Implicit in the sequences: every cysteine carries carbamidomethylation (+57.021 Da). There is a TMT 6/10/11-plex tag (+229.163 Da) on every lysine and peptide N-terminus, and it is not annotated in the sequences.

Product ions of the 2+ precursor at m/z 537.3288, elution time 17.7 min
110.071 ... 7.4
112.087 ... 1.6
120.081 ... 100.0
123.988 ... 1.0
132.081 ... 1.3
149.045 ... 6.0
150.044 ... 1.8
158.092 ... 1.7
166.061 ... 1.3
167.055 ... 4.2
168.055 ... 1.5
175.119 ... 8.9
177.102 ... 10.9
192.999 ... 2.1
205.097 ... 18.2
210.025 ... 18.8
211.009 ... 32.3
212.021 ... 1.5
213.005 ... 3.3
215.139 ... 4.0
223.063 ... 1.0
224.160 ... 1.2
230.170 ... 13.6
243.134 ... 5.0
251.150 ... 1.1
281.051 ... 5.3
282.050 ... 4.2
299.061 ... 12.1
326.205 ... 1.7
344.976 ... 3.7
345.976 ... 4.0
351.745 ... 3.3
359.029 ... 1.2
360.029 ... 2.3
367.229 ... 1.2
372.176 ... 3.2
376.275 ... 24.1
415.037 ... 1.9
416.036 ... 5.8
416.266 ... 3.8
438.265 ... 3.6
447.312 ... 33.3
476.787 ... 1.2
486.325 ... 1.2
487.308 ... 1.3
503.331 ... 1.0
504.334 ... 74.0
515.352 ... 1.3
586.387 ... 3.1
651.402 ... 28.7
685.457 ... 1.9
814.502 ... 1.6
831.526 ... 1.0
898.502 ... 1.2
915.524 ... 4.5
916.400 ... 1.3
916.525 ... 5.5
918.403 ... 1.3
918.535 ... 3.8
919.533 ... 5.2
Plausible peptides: none found
Precursor neutral mass: 1072.643 Da

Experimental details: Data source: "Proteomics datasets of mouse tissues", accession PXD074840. The sample was obtained from Mus musculus. Digestion of the proteins employed trypsin. The measurements used Orbitrap Exploris 240 as the mass spectrometer and HCD for fragmentation.